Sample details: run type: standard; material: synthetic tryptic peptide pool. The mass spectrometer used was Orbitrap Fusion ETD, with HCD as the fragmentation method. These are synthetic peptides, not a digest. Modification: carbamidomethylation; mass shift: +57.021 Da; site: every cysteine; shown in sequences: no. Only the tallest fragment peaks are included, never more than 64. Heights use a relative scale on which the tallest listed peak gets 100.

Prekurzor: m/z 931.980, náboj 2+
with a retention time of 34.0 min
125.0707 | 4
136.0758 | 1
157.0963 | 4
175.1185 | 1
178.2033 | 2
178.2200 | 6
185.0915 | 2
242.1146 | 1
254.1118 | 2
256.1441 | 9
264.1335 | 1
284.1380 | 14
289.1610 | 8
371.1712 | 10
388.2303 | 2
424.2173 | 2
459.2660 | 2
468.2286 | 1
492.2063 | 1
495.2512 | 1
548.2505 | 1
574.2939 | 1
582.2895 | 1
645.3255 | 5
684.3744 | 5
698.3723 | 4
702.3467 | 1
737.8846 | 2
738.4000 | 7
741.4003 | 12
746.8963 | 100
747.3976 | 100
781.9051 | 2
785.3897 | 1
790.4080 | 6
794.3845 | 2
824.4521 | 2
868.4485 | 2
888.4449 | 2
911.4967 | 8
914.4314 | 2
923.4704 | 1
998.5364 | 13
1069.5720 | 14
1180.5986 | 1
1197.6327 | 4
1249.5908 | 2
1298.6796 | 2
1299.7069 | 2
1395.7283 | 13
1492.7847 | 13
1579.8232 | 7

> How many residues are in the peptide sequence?
Its length is 19 residues.

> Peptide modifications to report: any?
Negative.

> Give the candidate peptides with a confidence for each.
* PWSPPTQASGLGPQAVGGR, probability 0.99

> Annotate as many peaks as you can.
{"y16(2+) isotope": 747.3976, "y16(2+)": 746.8963, "b2": 284.1380, "y12": 1069.5720, "y11": 998.5364, "y15": 1395.7283, "y16": 1492.7847, "y8": 741.4003, "b3": 371.1712, "a2": 256.1441, "y3": 289.1610, "y10": 911.4967, "y17": 1579.8232, "y17(2+)": 790.4080, "y7": 684.3744, "y13": 1197.6327, "VG internal": 157.0963, "y15(2+)": 698.3723, "y17-17(2+)": 781.9051, "PPTQ internal": 424.2173, "y4": 388.2303, "b7": 794.3845, "y14": 1298.6796, "y16-18(2+)": 737.8846, "y5": 459.2660, "SP internal": 185.0915, "y1": 175.1185, "precursor-17(2+)": 923.4704, "PPTQA internal": 495.2512, "PPTQAS internal": 582.2895, "y13-17": 1180.5986, "b4": 468.2286}

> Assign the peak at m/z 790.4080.
For m/z 790.4080, the assignment is y17(2+): the last 17 residues (SPPTQASGLGPQAVGGR), charge 2+.

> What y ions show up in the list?
y1, y3, y4, y5, y7, y8, y10, y11, y12, y13, y14, y15, y16 and y17.